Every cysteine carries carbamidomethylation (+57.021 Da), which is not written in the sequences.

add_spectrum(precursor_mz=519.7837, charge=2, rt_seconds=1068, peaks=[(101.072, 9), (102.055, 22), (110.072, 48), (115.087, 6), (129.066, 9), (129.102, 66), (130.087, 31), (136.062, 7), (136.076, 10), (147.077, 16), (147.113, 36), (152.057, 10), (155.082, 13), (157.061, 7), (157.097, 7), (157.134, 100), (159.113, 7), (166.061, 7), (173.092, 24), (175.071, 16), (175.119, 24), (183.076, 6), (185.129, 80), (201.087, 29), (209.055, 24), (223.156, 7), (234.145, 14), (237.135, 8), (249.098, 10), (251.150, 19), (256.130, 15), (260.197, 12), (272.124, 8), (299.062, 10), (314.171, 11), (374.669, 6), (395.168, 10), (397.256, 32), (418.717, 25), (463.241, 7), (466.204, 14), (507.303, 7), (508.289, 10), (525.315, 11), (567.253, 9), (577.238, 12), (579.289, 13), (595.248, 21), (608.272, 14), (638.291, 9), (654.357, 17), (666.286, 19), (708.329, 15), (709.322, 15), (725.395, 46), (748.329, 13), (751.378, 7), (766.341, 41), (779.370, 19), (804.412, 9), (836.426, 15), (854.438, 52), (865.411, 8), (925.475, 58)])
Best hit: IAEAEQHIK
Probability correct: 99%
Modifications: none
Formula: C45H75N13O15
Calculated monoisotopic mass: 1037.5506 Da
Matched intensity: 66%
Bond coverage: 8 of 8
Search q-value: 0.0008
Peak labels:
101.072 immonium Q
102.055 immonium E
110.072 immonium H
129.102 y1-H2O
130.087 y1-NH3
147.113 y1
157.134 a2
173.092 int AE-CO
183.076 int AE-H2O
185.129 b2
201.087 int AE
223.156 int HI-CO
251.150 int HI
260.197 y2
272.124 int AEA
314.171 b3
395.168 int EQH
397.256 y3
418.717 y7-H2O 2+
463.241 y8 2+
466.204 int AEQH
507.303 y4-H2O
508.289 y4-NH3
525.315 y4
654.357 y5
725.395 y6
751.378 a7
779.370 b7
836.426 y7-H2O
854.438 y7
925.475 y8

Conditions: The sample analysed here came from Macrostomum lignano. Recorded for this sample: strain: DV1. Digestion protease: trypsin. Instrument = Q Exactive; fragmentation = HCD.